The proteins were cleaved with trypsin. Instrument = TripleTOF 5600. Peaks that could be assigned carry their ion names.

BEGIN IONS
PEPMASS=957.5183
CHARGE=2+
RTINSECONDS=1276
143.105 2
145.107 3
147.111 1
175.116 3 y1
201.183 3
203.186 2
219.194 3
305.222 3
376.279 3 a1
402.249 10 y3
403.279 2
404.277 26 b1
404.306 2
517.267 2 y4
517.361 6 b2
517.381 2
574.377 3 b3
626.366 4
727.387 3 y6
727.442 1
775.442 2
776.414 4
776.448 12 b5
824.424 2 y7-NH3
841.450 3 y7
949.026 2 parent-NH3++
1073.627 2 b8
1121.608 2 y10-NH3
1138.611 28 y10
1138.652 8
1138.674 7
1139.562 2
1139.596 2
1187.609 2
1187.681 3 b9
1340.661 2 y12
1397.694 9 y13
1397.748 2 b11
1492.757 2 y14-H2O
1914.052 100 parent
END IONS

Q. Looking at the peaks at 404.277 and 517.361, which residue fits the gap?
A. The peaks are 113.084 apart, matching leucine or isoleucine (L/I) with residue mass 113.084.

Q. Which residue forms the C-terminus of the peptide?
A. Residue: arginine (R).

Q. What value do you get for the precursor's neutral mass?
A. Subtract 1.00728 from the m/z and multiply the result by 2: 1913.022 Da.

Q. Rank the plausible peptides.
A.
  [+304.2054]-VIGSDPTVNPIDVQR, firm, 99%